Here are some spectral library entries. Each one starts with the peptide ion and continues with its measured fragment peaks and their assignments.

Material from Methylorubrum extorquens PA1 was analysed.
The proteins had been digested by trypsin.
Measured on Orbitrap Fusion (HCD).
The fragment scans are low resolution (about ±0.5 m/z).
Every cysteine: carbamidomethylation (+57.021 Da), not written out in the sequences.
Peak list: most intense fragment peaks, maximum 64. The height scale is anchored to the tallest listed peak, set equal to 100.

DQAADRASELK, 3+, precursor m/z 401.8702
MZ=814.4|INT=22
MZ=812.4|INT=23
MZ=786.4|INT=15
MZ=702.5|INT=34
MZ=701.4|INT=91
MZ=631.4|INT=15
MZ=630.3|INT=31
MZ=618.6|INT=22
MZ=601.0|INT=15
MZ=536.5|INT=41
MZ=517.2|INT=17
MZ=487.2|INT=13
MZ=485.5|INT=24
MZ=481.0|INT=70 = y(9)^2
MZ=477.4|INT=20
MZ=476.5|INT=21
MZ=475.8|INT=15
MZ=472.3|INT=32
MZ=462.7|INT=13
MZ=458.2|INT=13
MZ=445.4|INT=85 = y(8)^2
MZ=444.2|INT=25
MZ=436.7|INT=20
MZ=432.1|INT=13
MZ=430.1|INT=13
MZ=423.0|INT=17
MZ=409.6|INT=13
MZ=398.0|INT=15
MZ=395.1|INT=15
MZ=391.1|INT=15
MZ=389.9|INT=37
MZ=375.3|INT=16
MZ=372.3|INT=20
MZ=371.5|INT=15
MZ=361.1|INT=15
MZ=358.0|INT=14
MZ=357.2|INT=14
MZ=352.2|INT=36 = y(6)^2
MZ=351.3|INT=15
MZ=340.0|INT=17
MZ=333.3|INT=15
MZ=324.1|INT=17
MZ=315.1|INT=15 = b(3)
MZ=298.2|INT=19
MZ=271.9|INT=18
MZ=260.1|INT=67 = y(2)
MZ=254.1|INT=17
MZ=252.4|INT=17
MZ=246.2|INT=27
MZ=244.1|INT=29 = b(2)
MZ=227.1|INT=30
MZ=210.2|INT=14
MZ=209.1|INT=18
MZ=181.1|INT=13
MZ=175.2|INT=38
MZ=147.2|INT=100 = y(1)
MZ=143.2|INT=17
MZ=136.1|INT=14
MZ=133.0|INT=78
MZ=130.3|INT=57
MZ=129.3|INT=97
MZ=127.1|INT=13
MZ=120.1|INT=35
MZ=115.2|INT=14
Posterior probability: 0.99

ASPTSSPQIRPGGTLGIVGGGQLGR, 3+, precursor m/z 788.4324
MZ=1104.2|INT=6
MZ=1103.5|INT=12 = y(23)^2
MZ=1095.7|INT=7
MZ=1059.8|INT=20
MZ=1055.7|INT=7
MZ=1055.0|INT=27 = y(22)^2
MZ=1046.6|INT=8
MZ=1022.0|INT=6
MZ=1021.2|INT=5
MZ=1005.2|INT=12
MZ=1004.4|INT=55 = y(21)^2
MZ=986.4|INT=6
MZ=961.6|INT=6
MZ=960.8|INT=29 = y(20)^2
MZ=956.5|INT=5
MZ=947.1|INT=5
MZ=919.1|INT=8
MZ=918.1|INT=17
MZ=917.4|INT=77 = b(20)^2 or y(19)^2
MZ=909.4|INT=5
MZ=908.4|INT=6
MZ=896.0|INT=5
MZ=868.8|INT=5
MZ=834.3|INT=6
MZ=819.5|INT=5
MZ=792.2|INT=5
MZ=783.4|INT=6
MZ=781.4|INT=5
MZ=780.4|INT=6
MZ=776.8|INT=7
MZ=768.1|INT=6
MZ=765.0|INT=5
MZ=763.8|INT=6
MZ=754.0|INT=9
MZ=752.9|INT=10
MZ=748.2|INT=6 = y(16)^2
MZ=744.6|INT=8 = y(8)+i
MZ=743.5|INT=14 = y(8)
MZ=736.1|INT=100 = y(23)^3
MZ=733.7|INT=5
MZ=732.9|INT=7
MZ=732.1|INT=15
MZ=730.5|INT=8
MZ=724.1|INT=16
MZ=718.5|INT=7
MZ=715.4|INT=5
MZ=707.0|INT=6
MZ=675.9|INT=5
MZ=668.5|INT=7
MZ=666.3|INT=6
MZ=656.1|INT=7
MZ=646.9|INT=5
MZ=644.4|INT=25 = y(7)
MZ=588.8|INT=8
MZ=587.1|INT=6
MZ=457.4|INT=5
MZ=372.6|INT=9 = y(8)^2
MZ=303.1|INT=7
MZ=272.1|INT=6
MZ=199.2|INT=14
MZ=181.1|INT=6
MZ=171.1|INT=8
MZ=159.1|INT=6 = b(2)
MZ=129.2|INT=6
Posterior probability: 0.99

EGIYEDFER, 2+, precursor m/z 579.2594
MZ=1084.2|INT=6
MZ=933.5|INT=7
MZ=869.6|INT=7
MZ=859.5|INT=17 = y(6)+i
MZ=858.4|INT=48 = y(6)
MZ=774.8|INT=9
MZ=767.6|INT=7
MZ=756.4|INT=6
MZ=737.5|INT=18
MZ=702.5|INT=17
MZ=701.7|INT=10
MZ=696.4|INT=29
MZ=695.3|INT=41 = y(5)
MZ=690.6|INT=9
MZ=689.5|INT=7
MZ=680.4|INT=12
MZ=677.3|INT=19 = y(5)-H2O
MZ=667.4|INT=6
MZ=644.4|INT=10
MZ=638.5|INT=8
MZ=609.0|INT=9
MZ=599.5|INT=7
MZ=576.4|INT=7
MZ=574.4|INT=14
MZ=570.6|INT=15
MZ=566.3|INT=53 = y(4)
MZ=548.5|INT=8
MZ=504.3|INT=8
MZ=499.4|INT=7
MZ=490.7|INT=7
MZ=478.2|INT=7
MZ=477.1|INT=7
MZ=474.3|INT=8
MZ=459.4|INT=6
MZ=453.3|INT=9
MZ=451.2|INT=21 = y(3)
MZ=447.2|INT=7
MZ=420.8|INT=9
MZ=401.0|INT=9
MZ=375.1|INT=10
MZ=372.4|INT=6
MZ=357.2|INT=11
MZ=340.7|INT=6
MZ=334.0|INT=8
MZ=328.6|INT=10
MZ=301.2|INT=16
MZ=294.1|INT=7
MZ=293.1|INT=11
MZ=265.2|INT=11
MZ=254.1|INT=14
MZ=235.2|INT=13
MZ=219.0|INT=9
MZ=207.1|INT=27
MZ=202.1|INT=7
MZ=187.1|INT=19 = b(2)
MZ=185.0|INT=7
MZ=175.1|INT=8 = y(1)
MZ=169.0|INT=17 = b(2)-H2O
MZ=159.1|INT=18 = a(2)
MZ=156.1|INT=7
MZ=147.2|INT=10
MZ=136.1|INT=100 = imm(Y)
MZ=129.1|INT=13
MZ=120.2|INT=21 = imm(F)
Posterior probability: 0.99

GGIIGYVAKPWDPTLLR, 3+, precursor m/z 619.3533
MZ=1126.8|INT=8 = y(9)+i
MZ=1125.8|INT=9 = y(9)
MZ=1031.1|INT=8
MZ=999.5|INT=12
MZ=998.6|INT=63 = y(8)+i
MZ=997.6|INT=100 = y(8)
MZ=918.6|INT=13
MZ=917.5|INT=14
MZ=816.3|INT=9
MZ=815.3|INT=12 = y(14)^2
MZ=777.0|INT=10
MZ=759.6|INT=18
MZ=758.8|INT=67 = y(13)^2
MZ=730.4|INT=19
MZ=716.3|INT=8
MZ=714.4|INT=8 = y(6)
MZ=712.9|INT=7
MZ=662.1|INT=7
MZ=648.6|INT=20 = y(11)^2
MZ=645.5|INT=12
MZ=615.4|INT=11
MZ=614.4|INT=13
MZ=613.4|INT=38 = p-H2O^3
MZ=611.3|INT=9
MZ=607.7|INT=22
MZ=604.9|INT=9
MZ=602.2|INT=8
MZ=600.4|INT=35 = y(5)+i
MZ=599.4|INT=78 = y(5)
MZ=598.4|INT=11
MZ=591.7|INT=8
MZ=588.9|INT=10
MZ=585.1|INT=26
MZ=578.9|INT=18
MZ=570.6|INT=8
MZ=564.4|INT=13
MZ=563.5|INT=36 = y(9)^2
MZ=556.3|INT=14
MZ=516.3|INT=7
MZ=503.1|INT=8
MZ=499.5|INT=25 = y(8)^2
MZ=456.2|INT=7
MZ=449.7|INT=7
MZ=443.7|INT=10
MZ=414.5|INT=9
MZ=406.6|INT=7
MZ=405.1|INT=12
MZ=399.2|INT=7
MZ=391.1|INT=7
MZ=375.0|INT=19
MZ=363.2|INT=7
MZ=329.0|INT=8
MZ=321.2|INT=16
MZ=320.1|INT=33
MZ=300.2|INT=14 = y(5)^2
MZ=299.1|INT=7
MZ=229.1|INT=14
MZ=228.1|INT=60 = b(3)
MZ=221.1|INT=15
MZ=200.2|INT=21 = a(3)
MZ=193.2|INT=8
MZ=136.1|INT=10 = imm(Y)
MZ=130.1|INT=7
MZ=129.1|INT=39
Posterior probability: 0.99